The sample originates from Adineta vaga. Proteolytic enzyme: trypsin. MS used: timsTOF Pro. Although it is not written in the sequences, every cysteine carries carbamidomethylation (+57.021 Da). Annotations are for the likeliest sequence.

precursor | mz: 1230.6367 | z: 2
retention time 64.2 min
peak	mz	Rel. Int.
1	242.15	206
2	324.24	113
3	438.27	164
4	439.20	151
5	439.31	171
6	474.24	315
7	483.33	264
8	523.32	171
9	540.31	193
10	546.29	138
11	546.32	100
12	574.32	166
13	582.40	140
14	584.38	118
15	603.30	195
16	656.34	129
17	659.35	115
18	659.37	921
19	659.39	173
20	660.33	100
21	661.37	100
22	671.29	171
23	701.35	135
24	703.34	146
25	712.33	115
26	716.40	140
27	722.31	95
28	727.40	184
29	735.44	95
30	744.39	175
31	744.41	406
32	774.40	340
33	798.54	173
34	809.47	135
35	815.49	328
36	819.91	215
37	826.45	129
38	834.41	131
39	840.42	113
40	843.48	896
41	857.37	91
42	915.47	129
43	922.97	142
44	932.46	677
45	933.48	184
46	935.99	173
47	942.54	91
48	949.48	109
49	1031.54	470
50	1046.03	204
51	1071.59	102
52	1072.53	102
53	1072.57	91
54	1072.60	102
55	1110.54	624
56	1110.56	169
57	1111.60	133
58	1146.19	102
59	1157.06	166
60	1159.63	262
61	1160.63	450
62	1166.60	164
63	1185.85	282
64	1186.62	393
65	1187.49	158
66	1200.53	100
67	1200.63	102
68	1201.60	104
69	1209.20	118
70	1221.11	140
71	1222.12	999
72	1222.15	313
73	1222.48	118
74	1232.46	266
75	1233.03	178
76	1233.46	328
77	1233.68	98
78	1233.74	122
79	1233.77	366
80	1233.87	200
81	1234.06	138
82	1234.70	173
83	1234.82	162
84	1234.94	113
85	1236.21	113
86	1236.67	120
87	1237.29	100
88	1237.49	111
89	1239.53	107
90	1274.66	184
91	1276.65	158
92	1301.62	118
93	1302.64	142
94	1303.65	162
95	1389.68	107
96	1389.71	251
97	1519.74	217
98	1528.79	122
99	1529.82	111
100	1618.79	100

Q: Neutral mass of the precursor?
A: 2459.259 Da. Working: subtract the proton mass 1.00728 from the m/z, then multiply by 2.

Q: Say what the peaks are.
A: 474.24 [int ITCV] | 483.33 [b4] | 546.29 [y4] | 584.38 [b5] | 659.37 [y5] | 744.41 [b6] | 774.40 [y6] | 815.49 [a7] | 826.45 [b7-NH3] | 843.48 [b7] | 932.46 [y8] | 942.54 [b8] | 949.48 [b17-NH3^2+] | 1031.54 [y9] | 1046.03 [y18^2+] | 1071.59 [b9] | 1072.60 [b9 isotope] | 1159.63 [y10] | 1166.60 [y20^2+] | 1186.62 [b10] | 1222.12 [precursor-NH3^2+] | 1274.66 [y11] | 1301.62 [b11] | 1302.64 [b11 isotope] | 1303.65 [b11 2nd isotope] | 1389.68 [y12] | 1528.79 [b13]

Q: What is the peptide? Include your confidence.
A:
#1 KLQITCVVEDDKVGTDLLEER | 99%

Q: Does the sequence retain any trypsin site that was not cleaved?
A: Cleavage was missed after K1 and K12, for a total of 2.

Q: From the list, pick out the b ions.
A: b4, b5, b6, b7, b8, b9, b10, b11 and b13.

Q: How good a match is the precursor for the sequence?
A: m/z calculated: 1230.6362. Resulting error: +0.4 ppm.

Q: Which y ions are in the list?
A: y4, y5, y6, y8, y9, y10, y11, y12, y18 and y20.